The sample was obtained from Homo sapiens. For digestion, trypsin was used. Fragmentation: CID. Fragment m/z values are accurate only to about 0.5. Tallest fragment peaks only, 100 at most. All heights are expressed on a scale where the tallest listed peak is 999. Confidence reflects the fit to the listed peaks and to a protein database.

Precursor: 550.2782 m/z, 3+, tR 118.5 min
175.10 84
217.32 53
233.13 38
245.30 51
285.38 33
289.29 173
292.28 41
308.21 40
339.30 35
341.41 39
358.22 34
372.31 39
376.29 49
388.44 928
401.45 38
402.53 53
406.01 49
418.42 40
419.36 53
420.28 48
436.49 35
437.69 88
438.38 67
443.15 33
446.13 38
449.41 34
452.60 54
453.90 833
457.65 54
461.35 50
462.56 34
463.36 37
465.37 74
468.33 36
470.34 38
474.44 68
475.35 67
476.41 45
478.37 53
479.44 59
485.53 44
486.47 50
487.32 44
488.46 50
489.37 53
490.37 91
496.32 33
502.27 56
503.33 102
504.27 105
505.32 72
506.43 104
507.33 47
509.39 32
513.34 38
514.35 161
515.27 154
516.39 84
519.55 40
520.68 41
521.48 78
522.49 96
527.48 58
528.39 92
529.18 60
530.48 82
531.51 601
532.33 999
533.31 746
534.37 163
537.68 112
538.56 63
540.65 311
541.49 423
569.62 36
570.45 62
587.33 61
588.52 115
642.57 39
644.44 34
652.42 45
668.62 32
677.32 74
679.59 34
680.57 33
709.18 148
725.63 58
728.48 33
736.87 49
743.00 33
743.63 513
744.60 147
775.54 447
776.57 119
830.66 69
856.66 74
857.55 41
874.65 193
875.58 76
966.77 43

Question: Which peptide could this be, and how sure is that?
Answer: TMLQIGVMPM(ox)LNER
ID confidence: 0.99

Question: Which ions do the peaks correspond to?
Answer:
m/z 175.10: y(1)
m/z 388.44: y(6)^2+
m/z 418.42: y(3)
m/z 453.90: y(7)^2+
m/z 474.44: b(4)
m/z 503.33: y(8)^2+
m/z 514.35: y(4)-NH3
m/z 531.51: y(4)
m/z 588.52: y(10)^2+
m/z 644.44: b(6)
m/z 709.18: y(12)^2+
m/z 743.63: b(7)
m/z 744.60: b(7) M+1
m/z 775.54: y(6)
m/z 776.57: y(6) M+1
m/z 874.65: b(8)
m/z 875.58: b(8) M+1

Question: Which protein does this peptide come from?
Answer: Phospholipid transfer protein (PLTP, P55058), residues 416 to 429.

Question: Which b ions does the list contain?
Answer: b4, b6, b7 and b8.

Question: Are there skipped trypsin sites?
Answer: Count: 0.

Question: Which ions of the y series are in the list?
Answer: y1, y3, y4, y6, y7, y8, y10 and y12.